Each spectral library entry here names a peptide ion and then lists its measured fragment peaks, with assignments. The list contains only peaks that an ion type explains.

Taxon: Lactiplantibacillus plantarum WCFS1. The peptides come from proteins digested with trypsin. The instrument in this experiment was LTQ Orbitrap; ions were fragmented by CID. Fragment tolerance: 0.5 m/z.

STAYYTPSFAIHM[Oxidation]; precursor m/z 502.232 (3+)
BEGIN PEAKS
> 303.2 16 y_2
> 318.0 29 y_5^2
> 383.6 16 b_7-H2O^2
> 409.7 47 y_7^2
> 416.1 14 y_3
> 460.2 42 y_8^2
> 487.4 40 y_4
> 586.1 12 b_5
> 614.3 28 y_10-H2O^2
> 649.7 100 y_11-H2O^2
> 658.7 39 y_11^2
> 687.2 31 b_6
END PEAKS
Est. probability: 99%

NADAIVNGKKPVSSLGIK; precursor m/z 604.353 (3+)
BEGIN PEAKS
> 186.0 2 b_2
> 301.1 1 b_3
> 372.2 2 b_4
> 401.0 5 y_8^2
> 464.7 3 y_9^2
> 485.2 2 b_5
> 587.4 2 y_6-NH3
> 614.3 2 y_12^2
> 664.1 29 y_13^2
> 720.4 15 y_14^2
> 756.1 28 y_15^2
> 800.5 11 y_8
> 801.4 4 y_8 13C
> 813.7 100 y_16^2
> 849.0 4 y_17^2
> 928.6 2 y_9
> 1011.6 2 b_10
END PEAKS
Est. probability: 99%

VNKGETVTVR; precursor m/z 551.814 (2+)
BEGIN PEAKS
> 375.3 19 y_3
> 445.2 57 y_8^2
> 502.2 6 y_9^2
> 542.3 49 parent-H2O^2
> 575.4 25 y_5
> 704.4 6 y_6
> 761.5 100 y_7
> 762.4 12 y_7 13C
> 889.5 12 y_8
END PEAKS
Est. probability: 99%

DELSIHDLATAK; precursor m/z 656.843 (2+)
BEGIN PEAKS
> 245.0 26 b_2
> 427.3 29 b_4-H2O
> 478.5 15 y_9^2
> 503.4 23 y_5
> 535.0 59 y_10^2
> 599.5 39 y_11^2
> 618.5 28 y_6
> 647.6 100 parent-H2O^2
> 755.4 86 y_7
> 756.5 27 y_7 13C
> 810.3 30 b_7
> 868.6 26 y_8
> 955.4 62 y_9
> 956.5 15 y_9 13C
END PEAKS
Est. probability: 99%